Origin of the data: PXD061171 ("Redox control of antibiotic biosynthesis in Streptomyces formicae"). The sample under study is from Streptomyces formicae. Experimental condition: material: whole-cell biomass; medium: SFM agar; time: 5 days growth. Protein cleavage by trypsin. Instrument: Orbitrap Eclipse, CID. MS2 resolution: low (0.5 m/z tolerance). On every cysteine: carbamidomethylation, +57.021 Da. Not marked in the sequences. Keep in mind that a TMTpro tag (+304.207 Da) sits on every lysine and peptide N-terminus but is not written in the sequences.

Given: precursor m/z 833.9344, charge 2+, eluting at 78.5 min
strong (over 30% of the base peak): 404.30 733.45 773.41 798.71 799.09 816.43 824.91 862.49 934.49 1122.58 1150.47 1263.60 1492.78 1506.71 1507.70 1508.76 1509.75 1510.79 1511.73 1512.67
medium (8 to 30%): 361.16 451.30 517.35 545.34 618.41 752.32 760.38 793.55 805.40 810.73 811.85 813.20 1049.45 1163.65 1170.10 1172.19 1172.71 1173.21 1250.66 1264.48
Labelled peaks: b1 404.30, b2 517.35, y4 545.34, b3 618.41, b4 733.45, y6 805.40, prec-H2O^2 824.91, b5 862.49, y7 934.49, y8 1049.45, b7 1122.58, y9 1150.47, b8 1250.66, y10 1263.60, y10 13C 1264.48, b10 1492.78
Candidate: VLTDEMEQLER, probability 99%
Modifications: only the fixed ones | Theoretical neutral mass: 1665.8568 Da | Precursor error: -1.5 ppm | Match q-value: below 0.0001 | Taxon: Streptomyces formicae | Residues whose order the peaks leave open: M6-E7, L9-E10